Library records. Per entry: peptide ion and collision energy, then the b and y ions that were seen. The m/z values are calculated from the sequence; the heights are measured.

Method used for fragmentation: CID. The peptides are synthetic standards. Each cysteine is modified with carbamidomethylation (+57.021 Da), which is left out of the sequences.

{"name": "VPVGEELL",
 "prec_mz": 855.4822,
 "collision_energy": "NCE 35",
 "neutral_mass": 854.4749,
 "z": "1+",
 "mz": [296.197, 353.218, 482.261, 560.293, 611.304, 659.361, 724.388, 756.414],
 "rel": [3, 3, 21, 4, 53, 4, 100, 38],
 "assignment": ["b3", "b4", "b5", "y5", "b6", "y6", "b7", "y7"]}

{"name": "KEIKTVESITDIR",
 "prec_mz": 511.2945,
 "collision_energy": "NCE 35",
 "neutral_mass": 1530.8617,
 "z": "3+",
 "mz": [175.119, 252.642, 288.203, 371.229, 403.230, 414.745, 417.222, 458.261, 499.324, 504.278, 565.327, 581.327, 600.372, 617.362, 622.840, 637.869, 679.382, 699.440, 702.391, 704.394, 828.483, 833.436, 915.515],
 "rel": [4, 1, 100, 4, 3, 2, 2, 3, 13, 5, 2, 2, 3, 4, 91, 3, 1, 2, 11, 10, 3, 4, 1],
 "assignment": ["y1", "y4++", "y2", "b3", "y3", "b7++", "y7++", "b8++", "b4", "y4", "b10++", "y10++", "b5", "y5", "b11++", "y11++", "b12++", "b6", "y12++", "y6", "b7", "y7", "b8"]}

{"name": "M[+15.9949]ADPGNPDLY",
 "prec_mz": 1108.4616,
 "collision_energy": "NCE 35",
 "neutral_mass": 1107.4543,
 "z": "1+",
 "mz": [334.107, 507.245, 602.224, 621.288, 699.277, 775.362, 814.304, 890.389, 927.388],
 "rel": [2, 12, 44, 2, 1, 100, 10, 26, 84],
 "assignment": ["b3", "y4", "b6", "y5", "b7", "y7", "b8", "y8", "b9"]}

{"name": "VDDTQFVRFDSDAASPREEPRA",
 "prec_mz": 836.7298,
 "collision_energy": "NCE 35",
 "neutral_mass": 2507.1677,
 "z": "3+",
 "mz": [343.209, 427.728, 472.251, 506.762, 542.281, 599.794, 601.294, 612.288, 643.310, 700.824, 713.318, 774.358, 784.355, 805.373, 854.448, 954.448, 961.474, 1018.969, 1083.554, 1223.569, 1425.628],
 "rel": [31, 1, 1, 7, 32, 2, 2, 1, 11, 2, 4, 3, 1, 2, 2, 3, 1, 8, 100, 12, 18],
 "assignment": ["y3", "y7++", "y4", "y9++", "y10++", "y11++", "y5", "b10++", "y12++", "y13++", "b12++", "y14++", "b14++", "b7", "y7", "b17++", "b8", "b18++", "y10", "b10", "b12"]}

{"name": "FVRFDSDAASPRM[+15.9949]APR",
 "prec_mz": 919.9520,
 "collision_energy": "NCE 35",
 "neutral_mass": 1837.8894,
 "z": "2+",
 "mz": [665.341, 752.373, 832.896, 867.400, 972.504, 1174.563],
 "rel": [88, 6, 24, 100, 59, 53],
 "assignment": ["b5", "b6", "b15++", "b7", "y9", "y11"]}

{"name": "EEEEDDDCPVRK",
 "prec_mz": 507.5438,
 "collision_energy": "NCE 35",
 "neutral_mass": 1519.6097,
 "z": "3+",
 "mz": [201.645, 250.171, 259.092, 303.214, 330.187, 388.135, 402.282, 445.213, 499.335, 502.727, 567.248, 632.205, 659.366, 687.759, 696.291, 774.393, 862.258],
 "rel": [1, 7, 16, 4, 31, 27, 1, 67, 39, 15, 100, 78, 8, 5, 3, 2, 2],
 "assignment": ["y3++", "y4++", "b2", "y2", "y5++", "b3", "y3", "y7++", "y4", "y8++", "y9++", "b5", "y5", "b11++", "y11++", "y6", "b7"]}

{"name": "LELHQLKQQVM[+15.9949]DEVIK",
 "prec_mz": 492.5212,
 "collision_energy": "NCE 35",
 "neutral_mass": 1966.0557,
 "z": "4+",
 "mz": [243.134, 244.658, 311.171, 359.265, 367.713, 375.689, 406.572, 425.223, 449.583, 455.583, 536.940, 537.956, 553.282, 559.819, 569.963, 575.650, 603.335, 607.657, 609.354, 617.329, 618.664, 621.336, 673.871, 682.871, 734.420, 737.900, 740.385, 750.370, 804.906, 854.440],
 "rel": [9, 1, 1, 2, 2, 2, 5, 3, 2, 4, 2, 7, 1, 8, 7, 100, 8, 3, 6, 5, 49, 2, 4, 1, 1, 7, 2, 10, 2, 5],
 "assignment": ["b2", "y4++", "b5++", "y3", "b6++", "y6++", "b10+++", "y7++", "y11+++", "b11+++", "b13+++", "y13+++", "y9++", "b9++", "b14+++", "y14+++", "y5", "b15+++", "b10++", "y10++", "y15+++", "b5", "y11++", "b11++", "b6", "y12++", "b12++", "y6", "b13++", "b14++"]}

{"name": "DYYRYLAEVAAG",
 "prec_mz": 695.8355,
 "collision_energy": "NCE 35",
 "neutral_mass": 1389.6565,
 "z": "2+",
 "mz": [218.114, 317.182, 446.225, 517.262, 537.748, 587.282, 622.801, 658.320, 874.409, 945.446, 1074.489, 1173.557, 1244.595],
 "rel": [1, 2, 1, 2, 3, 18, 76, 100, 4, 3, 7, 9, 2],
 "assignment": ["y3", "y4", "y5", "y6", "b8++", "b9++", "b10++", "b11++", "b6", "b7", "b8", "b9", "b10"]}

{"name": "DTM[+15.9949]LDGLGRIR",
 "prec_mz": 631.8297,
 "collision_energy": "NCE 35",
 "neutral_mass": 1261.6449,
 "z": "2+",
 "mz": [288.203, 336.219, 364.117, 393.733, 450.275, 477.201, 488.232, 501.326, 523.792, 574.316, 592.228, 614.410, 671.431, 786.458, 975.456, 1088.541],
 "rel": [4, 100, 4, 2, 3, 5, 2, 3, 1, 62, 20, 10, 55, 2, 2, 4],
 "assignment": ["y2", "y6++", "b3", "y7++", "y8++", "b4", "b9++", "y4", "y9++", "y10++", "b5", "y5", "y6", "y7", "b9", "b10"]}